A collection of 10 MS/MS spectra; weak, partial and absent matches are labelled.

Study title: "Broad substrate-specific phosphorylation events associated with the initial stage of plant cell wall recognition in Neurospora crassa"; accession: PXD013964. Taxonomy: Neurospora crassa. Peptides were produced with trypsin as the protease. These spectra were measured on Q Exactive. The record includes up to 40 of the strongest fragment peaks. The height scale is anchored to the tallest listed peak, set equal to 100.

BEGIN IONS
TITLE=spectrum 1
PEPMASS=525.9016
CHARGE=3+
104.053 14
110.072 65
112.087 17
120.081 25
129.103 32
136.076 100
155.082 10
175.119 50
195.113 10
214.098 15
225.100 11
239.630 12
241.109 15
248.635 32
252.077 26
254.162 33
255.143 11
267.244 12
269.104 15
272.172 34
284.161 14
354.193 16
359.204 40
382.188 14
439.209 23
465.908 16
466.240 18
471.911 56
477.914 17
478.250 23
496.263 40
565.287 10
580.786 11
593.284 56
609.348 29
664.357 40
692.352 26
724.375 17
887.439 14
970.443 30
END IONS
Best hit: RPS[Phospho]FGSMTGM[Oxidation]RPR, 35%; else RPSFGSM[Oxidation]T[Phospho]GMRPR, 20%; else RPSFGS[Phospho]MTGM[Oxidation]RPR, 20%; else RPSFGSMT[Phospho]GM[Oxidation]RPR, 10%
Localization is not certain.
Precursor neutral mass: 1574.683 Da
Assigned peaks, assuming the first: 104.05 [M immonium], 112.09 [R-NH3 immonium], 120.08 [F immonium], 175.12 [y1+], 254.16 [b2+], 255.14 [y2-NH3+], 272.17 [y2+]

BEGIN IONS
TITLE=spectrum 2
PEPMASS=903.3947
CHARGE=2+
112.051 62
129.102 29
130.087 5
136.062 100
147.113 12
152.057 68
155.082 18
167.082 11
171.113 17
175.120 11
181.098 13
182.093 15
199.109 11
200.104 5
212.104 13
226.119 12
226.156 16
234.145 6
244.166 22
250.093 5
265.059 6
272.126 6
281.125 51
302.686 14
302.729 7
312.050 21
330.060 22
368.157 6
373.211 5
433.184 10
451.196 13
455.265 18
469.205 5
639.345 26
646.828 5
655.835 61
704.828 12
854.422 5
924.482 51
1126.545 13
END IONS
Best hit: S[Phospho]PNSTISDPSTPSPNPK, 90%
Modified residues: phosphorylation on S1
Chemical formula: C72H117N20O32P
Theoretical neutral mass: 1804.7880 Da
Precursor error: -7.3 ppm
Precursor neutral mass: 1804.775 Da
Assigned peaks: 129.10 [y1-H2O+], 130.09 [y1-NH3+], 147.11 [y1+], 167.08 [b2-H3PO4+], 226.16 [y2-H2O+], 244.17 [y2+], 265.06 [b2+], 281.13 [b3-H3PO4+], 368.16 [b4-H3PO4+], 455.27 [y4+], 469.21 [b5-H3PO4+], 639.35 [y6+], 854.42 [p-H3PO4++], 924.48 [y9+], 1126.55 [y11+]

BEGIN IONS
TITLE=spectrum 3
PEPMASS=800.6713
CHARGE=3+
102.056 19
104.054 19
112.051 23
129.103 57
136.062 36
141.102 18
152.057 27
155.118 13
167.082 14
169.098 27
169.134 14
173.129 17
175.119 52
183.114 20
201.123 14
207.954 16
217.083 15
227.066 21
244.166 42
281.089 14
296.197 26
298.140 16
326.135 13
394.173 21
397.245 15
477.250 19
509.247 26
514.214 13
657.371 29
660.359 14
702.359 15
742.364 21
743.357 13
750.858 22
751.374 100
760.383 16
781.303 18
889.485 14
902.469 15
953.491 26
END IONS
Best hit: KADDDDNEMSIS[Phospho]PTGSPAINSR, 45%; else KADDDDNEMS[Phospho]ISPTGSPAINSR, 10%; else other, 45%
Localization is not certain.
Precursor neutral mass: 2398.992 Da
Assigned peaks, assuming the first: 102.06 [E immonium], 104.05 [M immonium], 175.12 [y1+], 183.11 [b2-NH3+], 298.14 [b3-NH3+], 657.37 [y6+], 902.47 [y9+]

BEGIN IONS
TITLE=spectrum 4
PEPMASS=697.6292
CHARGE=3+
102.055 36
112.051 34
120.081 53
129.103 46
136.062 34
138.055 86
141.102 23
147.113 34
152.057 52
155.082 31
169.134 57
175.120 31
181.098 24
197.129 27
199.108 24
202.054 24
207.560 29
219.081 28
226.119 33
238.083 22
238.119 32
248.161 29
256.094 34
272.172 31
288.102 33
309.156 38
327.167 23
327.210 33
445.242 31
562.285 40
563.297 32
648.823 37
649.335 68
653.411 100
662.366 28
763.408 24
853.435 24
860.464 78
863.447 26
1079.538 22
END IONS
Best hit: TTT[Phospho]PS[Phospho]EEPVEPTVQYPR, 30%; else TT[Phospho]T[Phospho]PSEEPVEPTVQYPR, 20%; else T[Phospho]TT[Phospho]PSEEPVEPTVQYPR, 15%; else TT[Phospho]TPS[Phospho]EEPVEPTVQYPR, 5%; else other, 30%
Localization is not certain.
Precursor neutral mass: 2089.866 Da
Assigned peaks, assuming the first: 102.06 [E immonium], 175.12 [y1+], 272.17 [y2+], 563.30 [y4+], 649.34 [y11-NH3++], 662.37 [y5+], 763.41 [y6+], 860.46 [y7+]

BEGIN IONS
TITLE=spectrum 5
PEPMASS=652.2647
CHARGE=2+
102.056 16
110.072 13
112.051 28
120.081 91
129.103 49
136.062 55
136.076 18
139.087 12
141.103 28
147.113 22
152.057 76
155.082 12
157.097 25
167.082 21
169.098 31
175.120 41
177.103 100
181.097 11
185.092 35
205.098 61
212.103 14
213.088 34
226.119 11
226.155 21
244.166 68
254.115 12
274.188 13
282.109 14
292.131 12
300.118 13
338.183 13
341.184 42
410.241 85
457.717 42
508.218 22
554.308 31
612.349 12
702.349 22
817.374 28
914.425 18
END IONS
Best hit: GFSPDYEPS[Phospho]PK, 99%
Modified residues: phosphorylation on S9
Chemical formula: C56H79N12O22P
Theoretical neutral mass: 1302.5169 Da
Precursor error: -1.6 ppm
Precursor neutral mass: 1302.515 Da
Assigned peaks: 102.06 [E immonium], 120.08 [F immonium], 129.10 [y1-H2O+], 136.08 [Y immonium], 147.11 [y1+], 157.10 [int SP-CO], 167.08 [int SP-H2O], 177.10 [a2+], 185.09 [int SP], 205.10 [b2+], 213.09 [int PD], 226.16 [y2-H2O+], 244.17 [y2+], 282.11 [int SPD-H2O], 292.13 [b3+], 300.12 [int SPD], 410.24 [y4-H3PO4+], 457.72 [y8-H3PO4++], 508.22 [y4+], 702.35 [y6-H3PO4+], 817.37 [y7-H3PO4+], 914.43 [y8-H3PO4+]

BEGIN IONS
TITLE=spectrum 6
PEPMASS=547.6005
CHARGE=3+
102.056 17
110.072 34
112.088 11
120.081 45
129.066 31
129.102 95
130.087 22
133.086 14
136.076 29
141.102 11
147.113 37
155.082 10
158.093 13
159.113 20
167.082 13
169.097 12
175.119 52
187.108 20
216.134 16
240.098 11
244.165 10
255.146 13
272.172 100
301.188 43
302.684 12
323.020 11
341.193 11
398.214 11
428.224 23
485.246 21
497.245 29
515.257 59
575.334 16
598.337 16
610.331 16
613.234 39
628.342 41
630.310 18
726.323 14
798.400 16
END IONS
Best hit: SKIGEDVSVISSS[Phospho]PR, 95%
Modified residues: phosphorylation on S13
Chemical formula: C65H114N19O28P
Theoretical neutral mass: 1639.7818 Da
Precursor error: -1.3 ppm
Precursor neutral mass: 1639.780 Da
Assigned peaks: 102.06 [E immonium], 112.09 [R-NH3 immonium], 158.09 [y1-NH3+], 159.11 [int VS-CO], 169.10 [int VS-H2O], 175.12 [y1+], 187.11 [int VS], 216.13 [b2+], 255.15 [y2-NH3+], 272.17 [y2+], 341.19 [y3-H3PO4+], 428.22 [y4-H3PO4+], 497.25 [y9-H2O++], 515.26 [y5-H3PO4+], 613.23 [y5+], 628.34 [y6-H3PO4+], 630.31 [b6+], 726.32 [y6+], 798.40 [b8-H2O+]

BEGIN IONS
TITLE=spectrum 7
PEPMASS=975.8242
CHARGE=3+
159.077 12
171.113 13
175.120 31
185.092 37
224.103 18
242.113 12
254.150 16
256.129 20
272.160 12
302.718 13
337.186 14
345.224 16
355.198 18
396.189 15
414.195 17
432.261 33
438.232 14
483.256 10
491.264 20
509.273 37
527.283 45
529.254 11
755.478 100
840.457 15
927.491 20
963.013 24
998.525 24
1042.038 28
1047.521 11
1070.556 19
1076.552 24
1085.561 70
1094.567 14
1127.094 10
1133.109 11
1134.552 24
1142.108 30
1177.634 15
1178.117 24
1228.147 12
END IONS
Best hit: LGTTTAISSAASSPTSETRPSS[Phospho]PLLSGLR, 60%; else LGTTTAISSAASSPTSETRPS[Phospho]SPLLSGLR, 10%; else LGTTTAISSAASSPTS[Phospho]ETRPSSPLLSGLR, 10%; else LGTTTAISSAASSPTSET[Phospho]RPSSPLLSGLR, 5%
Localization is not certain.
Precursor neutral mass: 2924.451 Da
Assigned peaks, assuming the first: 159.08 [int GT], 171.11 [b2+], 175.12 [y1+], 185.09 [int SP], 254.15 [b3-H2O+], 272.16 [b3+], 345.22 [y3+], 355.20 [b4-H2O+], 432.26 [y4+], 527.28 [b6-H2O+], 755.48 [y7+], 840.46 [y16-H3PO4++], 927.49 [y18-H3PO4++], 963.01 [y19-H3PO4++], 998.53 [y20-H3PO4++], 1042.04 [y21-H3PO4++], 1047.52 [y20++], 1085.56 [y22-H3PO4++], 1134.55 [y22++], 1142.11 [y23-H3PO4++], 1177.63 [y24-H3PO4++], 1228.15 [y25-H3PO4++]

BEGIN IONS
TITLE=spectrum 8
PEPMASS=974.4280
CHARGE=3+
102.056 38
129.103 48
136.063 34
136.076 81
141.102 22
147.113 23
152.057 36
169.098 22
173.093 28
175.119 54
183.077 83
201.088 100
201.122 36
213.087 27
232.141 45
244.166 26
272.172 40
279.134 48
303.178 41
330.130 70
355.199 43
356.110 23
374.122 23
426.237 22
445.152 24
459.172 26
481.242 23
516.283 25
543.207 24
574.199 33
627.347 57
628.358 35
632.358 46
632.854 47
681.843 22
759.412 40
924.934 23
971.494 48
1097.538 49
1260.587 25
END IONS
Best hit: ISITAASDYPDTDNVYGS[Phospho]PDQTNLAGR, 90%
Modified residues: phosphorylation on S18
Chemical formula: C120H186N33O50P
Theoretical neutral mass: 2920.2764 Da
Precursor error: -4.9 ppm
Precursor neutral mass: 2920.262 Da
Assigned peaks: 136.08 [Y immonium], 175.12 [y1+], 201.12 [b2+], 232.14 [y2+], 303.18 [y3+], 543.21 [int PDTDN], 759.41 [y7+], 971.49 [y9+], 1097.54 [y11-H3PO4+]

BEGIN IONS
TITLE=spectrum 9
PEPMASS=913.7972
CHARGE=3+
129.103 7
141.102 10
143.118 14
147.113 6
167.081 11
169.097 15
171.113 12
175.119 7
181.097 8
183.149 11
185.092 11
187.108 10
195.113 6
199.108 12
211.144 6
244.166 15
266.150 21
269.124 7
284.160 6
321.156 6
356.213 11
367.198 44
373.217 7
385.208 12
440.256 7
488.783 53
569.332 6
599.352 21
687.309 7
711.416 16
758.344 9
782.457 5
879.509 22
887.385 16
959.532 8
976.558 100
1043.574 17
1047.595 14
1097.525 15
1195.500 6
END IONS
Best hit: YS[Phospho]PTQQAEPIPSVTLAPPAPIQPTR, 75%; else YSPT[Phospho]QQAEPIPSVTLAPPAPIQPTR, 15%
Localization is not certain.
Precursor neutral mass: 2738.370 Da
Assigned peaks, assuming the first: 141.10 [int AP-CO], 167.08 [int PS-H2O], 169.10 [int AP], 171.11 [int PT-CO], 175.12 [y1+], 181.10 [int PT-H2O], 183.15 [int PI-CO], 185.09 [int PS], 187.11 [int SV], 195.11 [int PP], 199.11 [int PT], 211.14 [int PI], 266.15 [int APP], 284.16 [int PSV], 356.21 [y6++], 373.22 [y3+], 385.21 [int PSVT], 440.26 [y8++], 488.78 [y9++], 569.33 [int PSVTLA], 687.31 [b6-H3PO4+], 711.42 [y6+], 758.34 [b7-H3PO4+], 782.46 [y7+], 879.51 [y8+], 887.39 [b8-H3PO4+], 959.53 [y9-NH3+], 976.56 [y9+], 1047.60 [y10+], 1097.53 [b10-H3PO4+], 1195.50 [b10+]

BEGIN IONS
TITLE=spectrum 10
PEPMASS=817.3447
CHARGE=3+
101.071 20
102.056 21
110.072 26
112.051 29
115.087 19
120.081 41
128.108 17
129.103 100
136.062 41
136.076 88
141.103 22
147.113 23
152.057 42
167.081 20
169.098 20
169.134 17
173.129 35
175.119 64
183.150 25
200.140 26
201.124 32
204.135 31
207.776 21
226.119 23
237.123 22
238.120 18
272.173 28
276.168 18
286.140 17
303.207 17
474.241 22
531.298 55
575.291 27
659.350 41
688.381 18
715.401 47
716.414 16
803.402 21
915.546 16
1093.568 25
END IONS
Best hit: VTYDSDGATGSGHEIY[Phospho]ADPMVGK, 25%; else VTYDSDGATGS[Phospho]GHEIYADPMVGK, 10%; else VTY[Phospho]DSDGATGSGHEIYADPMVGK, 10%; else VTYDS[Phospho]DGATGSGHEIYADPMVGK, 10%; else other, 45%
Localization is not certain.
Precursor neutral mass: 2449.012 Da
Assigned peaks, assuming the first: 102.06 [E immonium], 110.07 [H immonium], 129.10 [y1-H2O+], 136.08 [Y immonium], 147.11 [y1+], 173.13 [a2+], 201.12 [b2+], 204.14 [y2+], 303.21 [y3+], 531.30 [y5+]